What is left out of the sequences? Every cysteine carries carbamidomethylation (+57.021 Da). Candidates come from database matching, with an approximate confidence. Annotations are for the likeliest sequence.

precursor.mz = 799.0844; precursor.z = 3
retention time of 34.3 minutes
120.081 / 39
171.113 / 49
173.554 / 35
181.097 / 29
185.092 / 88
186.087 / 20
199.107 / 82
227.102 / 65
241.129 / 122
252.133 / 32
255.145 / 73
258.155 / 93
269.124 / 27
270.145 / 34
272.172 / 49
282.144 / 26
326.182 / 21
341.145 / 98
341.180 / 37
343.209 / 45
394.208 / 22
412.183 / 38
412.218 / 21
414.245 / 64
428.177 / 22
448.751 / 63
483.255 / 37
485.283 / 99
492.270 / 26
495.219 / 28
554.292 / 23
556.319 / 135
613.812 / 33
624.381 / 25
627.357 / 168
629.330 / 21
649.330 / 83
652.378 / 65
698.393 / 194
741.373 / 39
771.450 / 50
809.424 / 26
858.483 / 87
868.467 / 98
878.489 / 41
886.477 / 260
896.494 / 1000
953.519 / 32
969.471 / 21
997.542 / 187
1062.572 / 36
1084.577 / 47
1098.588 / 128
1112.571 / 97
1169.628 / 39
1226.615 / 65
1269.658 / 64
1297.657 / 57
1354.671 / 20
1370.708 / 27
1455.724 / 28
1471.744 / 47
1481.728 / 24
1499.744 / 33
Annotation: 272.172 -> y2 +PR; 343.209 -> y3 +A; 414.245 -> y4 +A; 485.283 -> y5 +A; 556.319 -> y6 +A; 627.357 -> y7 +A; 698.393 -> y8 +A; 896.494 -> y10 +PT; 448.751 -> y10^2; 997.542 -> y11 +T; 1098.588 -> y12 +T; 1169.628 -> y13 +A; 258.155 -> b2 +TR; 652.378 -> b6; 886.477 -> b8 +FS; 492.270 -> b9^2 +P; 1112.571 -> b10 +E; 1226.615 -> b11 +N; 613.812 -> b11^2; 1297.657 -> b12 +A; 649.330 -> b12^2; 1499.744 -> b14 +TT; 255.145 -> y2-NH3; 326.182 -> y3-NH3; 878.489 -> y10-H2O; 241.129 -> b2-NH3; 868.467 -> b8-H2O; 1481.728 -> b14-H2O; 741.373 -> b14-H2O^2; 624.381 -> a6; 858.483 -> a8; 1084.577 -> a10; 1269.658 -> a12; 1471.744 -> a14; 171.113 -> int. TP-CO; 181.097 -> int. TP-H2O; 185.092 -> int. PS; 186.087 -> int. NA; 199.107 -> int. TP; 227.102 -> int. PE; 252.133 -> int. PTA-H2O; 270.145 -> int. PTA; 282.144 -> int. PPS; 341.145 -> int. PEN; 341.180 -> int. PTAA; 412.183 -> int. PENA; 412.218 -> int. PTAAA; 428.177 -> int. SPEN; 483.255 -> int. PTAAAA; 629.330 -> int. PPSLFS; 120.081 -> imm(F)
Assignment: TRPPSLFSPENATTPTAAAAAAPR - 99%
Molecular formula: C104H167N31O34
Monoisotopic mass: 2394.2292 Da
Bond coverage: 16 of 23
Neutral mass: 2394.231 Da
Order not fixed by the main ion series: T1-R2, P3-L6, F7-S8, P15-T16, P23-R24

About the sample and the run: Digestion was done with trypsin. Which instrument? Orbitrap Fusion.